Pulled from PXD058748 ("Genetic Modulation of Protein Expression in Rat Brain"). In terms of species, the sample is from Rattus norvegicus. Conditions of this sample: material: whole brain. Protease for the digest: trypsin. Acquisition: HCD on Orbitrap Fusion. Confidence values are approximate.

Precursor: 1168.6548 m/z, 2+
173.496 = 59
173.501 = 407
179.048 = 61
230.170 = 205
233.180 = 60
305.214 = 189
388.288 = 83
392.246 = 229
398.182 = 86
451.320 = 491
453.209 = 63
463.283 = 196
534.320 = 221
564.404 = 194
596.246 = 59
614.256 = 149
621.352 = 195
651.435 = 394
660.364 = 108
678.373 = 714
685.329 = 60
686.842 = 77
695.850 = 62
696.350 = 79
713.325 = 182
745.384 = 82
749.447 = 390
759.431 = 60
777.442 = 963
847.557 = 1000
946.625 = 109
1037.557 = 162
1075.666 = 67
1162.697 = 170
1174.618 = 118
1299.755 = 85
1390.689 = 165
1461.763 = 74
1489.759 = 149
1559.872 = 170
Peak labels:
y1	451.320
y2	564.404
y3	651.435
y5	847.557
y6	946.625
y7	1075.666
y8	1162.697
y9	1299.755
y11	1559.872
b1	392.246
b2	463.283
b3	534.320
b4	621.352
b5	678.373
b6	777.442
b8	1037.557
b9	1174.618
b11	1390.689
b11++	695.850
b12	1489.759
b12++	745.384
b5-H2O	660.364
b6-H2O	759.431
b11-H2O++	686.842
a6	749.447
a12	1461.763
int PYH	398.182
int HSEV	453.209
int PYHSE	614.256
int PYHSEV	713.325
cleaved tag	305.214
b11++ iso1	696.350
Likeliest peptide: (tmtpro)-SAASGVPYHSEVPVSLK(tmtpro) (very high, 99%)
PTMs: a TMTpro tag on the N-terminus and a TMTpro tag on K17 | Bonds covered: 14 of 16 | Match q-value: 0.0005 | Precursor neutral mass: 2335.295 Da | Order taken from the database: P7-Y8, P13-V14